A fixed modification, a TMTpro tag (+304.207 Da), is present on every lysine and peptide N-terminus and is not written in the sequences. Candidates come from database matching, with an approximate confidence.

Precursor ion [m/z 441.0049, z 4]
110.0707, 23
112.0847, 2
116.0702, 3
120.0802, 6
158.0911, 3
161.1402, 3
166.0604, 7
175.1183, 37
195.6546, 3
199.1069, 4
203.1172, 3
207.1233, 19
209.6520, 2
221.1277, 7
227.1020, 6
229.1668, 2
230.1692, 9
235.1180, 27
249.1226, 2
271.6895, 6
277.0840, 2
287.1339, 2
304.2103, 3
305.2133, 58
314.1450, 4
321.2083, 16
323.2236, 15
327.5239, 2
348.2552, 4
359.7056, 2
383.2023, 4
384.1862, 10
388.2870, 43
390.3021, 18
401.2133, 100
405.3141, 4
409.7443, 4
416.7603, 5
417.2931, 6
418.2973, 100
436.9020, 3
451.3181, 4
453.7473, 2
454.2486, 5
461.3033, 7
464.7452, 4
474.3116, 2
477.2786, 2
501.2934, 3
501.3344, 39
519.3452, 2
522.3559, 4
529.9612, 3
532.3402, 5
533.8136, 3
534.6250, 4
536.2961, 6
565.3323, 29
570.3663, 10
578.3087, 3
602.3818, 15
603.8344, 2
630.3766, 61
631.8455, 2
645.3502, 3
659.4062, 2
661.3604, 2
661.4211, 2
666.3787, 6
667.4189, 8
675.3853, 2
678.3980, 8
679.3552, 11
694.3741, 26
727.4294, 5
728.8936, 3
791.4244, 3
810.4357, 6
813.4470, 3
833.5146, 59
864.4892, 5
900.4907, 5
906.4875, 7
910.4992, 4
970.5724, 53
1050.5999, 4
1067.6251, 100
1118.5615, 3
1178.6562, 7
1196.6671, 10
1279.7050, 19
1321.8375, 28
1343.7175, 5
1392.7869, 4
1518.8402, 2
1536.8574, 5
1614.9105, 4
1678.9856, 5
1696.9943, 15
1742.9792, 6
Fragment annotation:
175.1183  y1 +R
401.2133  y3 +PE
833.5146  y4 +K
970.5724  y5 +H
1067.6251  y6 +P
1196.6671  y7 +E
418.2973  b1 +L
565.3323  b2 +M[Oxidation]
694.3741  b3 +E
791.4244  b4 +P
464.7452  b5^2+ +H
158.0911  y1-17
287.1339  y2-17
383.2023  y3-18
384.1862  y3-17
477.2786  y5-17^2+
1050.5999  y6-17
1178.6562  y7-18
1279.7050  y8-64
501.3344  b2-64
630.3766  b3-64
727.4294  b4-64
864.4892  b5-64
390.3021  a1
666.3787  a3
199.1069  int EP-28
207.1233  int PH-28
227.1020  int EP
235.1180  int PH
277.0840  int M[Oxidation]E
570.3663  int HK
659.4062  int KPE
667.4189  int PHK
110.0707  H immonium
305.2133  intact tag
Putative peptide: LM[Oxidation]EPHKPER
Confidence: 0.99
Chemical formula: C65[13C]14H131N17[15N]4O21S
Mass error: +0.3 ppm
Cleavages seen: 7 of 8
Observed mass: 1759.990 Da
Order not fixed by the main ion series: P7-E8

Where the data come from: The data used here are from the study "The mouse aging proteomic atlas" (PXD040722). Organism of origin: Mus musculus. The sample: strain: C57BL/6J; genotype: wild type; mixed in run: ages 6, 15, 24 and 30 months. Protease: trypsin. Data acquired on Orbitrap Fusion Lumos.